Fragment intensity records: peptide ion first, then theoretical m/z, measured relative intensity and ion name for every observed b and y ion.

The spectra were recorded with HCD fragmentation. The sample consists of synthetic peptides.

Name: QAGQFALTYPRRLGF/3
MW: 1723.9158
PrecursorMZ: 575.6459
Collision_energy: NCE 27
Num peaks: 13
166.086 3 y1
200.103 9 b2
257.124 19 b3
373.227 1 y6^2+
385.183 1 b4
454.759 7 y7^2+
505.283 19 y8^2+
561.825 52 y9^2+
597.343 89 y10^2+
670.877 100 y11^2+
734.907 8 y12^2+
763.417 60 y13^2+
798.936 17 y14^2+

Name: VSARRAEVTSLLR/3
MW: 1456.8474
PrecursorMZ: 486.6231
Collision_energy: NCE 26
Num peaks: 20
175.119 100 y1
187.108 12 b2
258.145 3 b3
285.677 21 b5^2+
288.203 9 y2
295.187 7 y5^2+
321.196 6 b6^2+
385.717 68 b7^2+
401.287 7 y3
414.246 3 b4
435.251 10 b8^2+
488.319 13 y4
522.812 4 y9^2+
529.291 18 b10^2+
585.833 56 b11^2+
589.367 26 y5
642.375 84 b12^2+
679.897 4 y12^2+
688.435 18 y6
888.515 5 y8

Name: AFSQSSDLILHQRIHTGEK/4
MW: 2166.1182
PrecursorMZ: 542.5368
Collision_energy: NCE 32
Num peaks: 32
147.113 14 y1
219.113 28 b2
306.145 3 b3
333.177 6 y3
369.200 2 y9^3+
406.895 3 y10^3+
434.225 13 y4
482.284 4 y12^3+
484.767 7 y8^2+
495.260 4 b13^3+
520.627 5 y13^3+
549.637 8 y14^3+
553.297 27 y9^2+
571.283 9 y5
578.641 12 b15^3+
609.839 44 y10^2+
621.334 6 y16^3+
650.345 6 y17^3+
666.381 35 y11^2+
684.367 4 y6
699.368 2 y18^3+
722.923 18 y12^2+
742.386 5 b13^2+
780.436 25 y13^2+
823.952 33 y14^2+
840.469 5 y7
867.458 100 b15^2+
931.498 3 y16^2+
949.463 2 b9
968.527 5 y8
1105.586 6 y9
1218.670 3 y10

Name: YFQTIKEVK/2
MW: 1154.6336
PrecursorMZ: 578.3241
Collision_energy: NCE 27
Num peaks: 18
147.113 34 y1
246.181 65 y2
311.139 47 b2
375.224 11 y3
423.258 37 y7^2+
439.198 18 b3
455.737 3 b7^2+
496.792 71 y8^2+
503.319 24 y4
540.245 10 b4
616.403 21 y5
653.329 6 b5
717.451 74 y6
781.424 2 b6
845.509 100 y7
910.467 40 b7
992.578 18 y8
1009.535 18 b8

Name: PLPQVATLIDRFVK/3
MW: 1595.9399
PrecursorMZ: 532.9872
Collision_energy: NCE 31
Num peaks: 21
147.113 5 y1
211.144 19 b2
246.181 1 y2
275.179 2 y4^2+
389.235 1 y6^2+
436.255 1 b4
496.300 1 y8^2+
531.819 2 y9^2+
535.324 1 b5
549.351 5 y4
581.353 7 y10^2+
645.382 8 y11^2+
664.378 5 y5
676.390 4 b12^2+
693.909 100 y12^2+
750.451 5 y13^2+
777.462 6 y6
890.546 5 y7
991.594 6 y8
1062.631 9 y9
1161.699 8 y10

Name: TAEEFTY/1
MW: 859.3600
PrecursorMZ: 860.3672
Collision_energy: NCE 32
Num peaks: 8
173.092 100 b2
182.081 13 y1
283.129 52 y2
302.135 99 b3
430.197 9 y3
431.177 79 b4
578.246 15 b5
679.293 6 b6

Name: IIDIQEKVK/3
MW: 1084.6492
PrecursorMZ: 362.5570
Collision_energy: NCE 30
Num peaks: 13
147.113 34 y1
227.175 16 b2
246.181 25 y2
316.192 5 y5^2+
342.202 14 b3
372.734 29 y6^2+
374.276 34 y3
430.248 35 y7^2+
486.790 19 y8^2+
503.319 60 y4
631.377 100 y5
744.461 50 y6
859.488 77 y7

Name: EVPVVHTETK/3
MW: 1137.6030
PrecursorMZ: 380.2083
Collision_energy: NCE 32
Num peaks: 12
147.113 60 y1
229.118 20 b2
248.160 89 y2
308.158 60 y5^2+
357.693 34 y6^2+
377.203 20 y3
407.227 17 y7^2+
455.753 40 y8^2+
478.251 69 y4
615.310 91 y5
714.378 100 y6
813.446 40 y7

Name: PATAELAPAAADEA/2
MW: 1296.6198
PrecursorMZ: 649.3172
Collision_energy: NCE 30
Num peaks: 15
169.097 37 b2
219.098 14 y2
270.145 34 b3
334.124 16 y3
341.182 10 b4
405.162 9 y4
470.225 9 b5
583.309 100 b6
644.289 56 y7
654.346 87 b7
751.398 24 b8
822.436 14 b9
893.473 14 b10
964.510 11 b11
1079.537 10 b12

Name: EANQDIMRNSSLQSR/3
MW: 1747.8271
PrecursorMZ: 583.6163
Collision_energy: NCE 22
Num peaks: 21
201.087 11 b2
252.150 5 y4^2+
262.151 6 y2
295.666 3 y5^2+
315.130 3 b3
339.182 2 y6^2+
390.210 21 y3
443.188 2 b4
474.254 54 y8^2+
503.294 30 y4
539.775 91 y9^2+
580.262 3 b10^2+
590.326 40 y5
596.317 47 y10^2+
653.830 100 y11^2+
671.299 6 b6
677.358 14 y6
717.860 39 y12^2+
774.881 71 y13^2+
791.401 12 y7
810.400 8 y14^2+

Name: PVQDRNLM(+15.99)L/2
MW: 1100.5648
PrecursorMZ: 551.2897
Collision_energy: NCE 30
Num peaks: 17
132.102 14 y1
197.128 36 b2
279.137 20 y2
325.187 9 b3
355.683 9 b6^2+
412.225 32 b7^2+
453.229 3 y7^2+
485.742 33 b8^2+
502.763 3 y8^2+
596.315 4 b5
662.365 6 y5
710.358 15 b6
777.392 18 y6
823.442 30 b7
905.451 100 y7
970.477 10 b8
1004.519 31 y8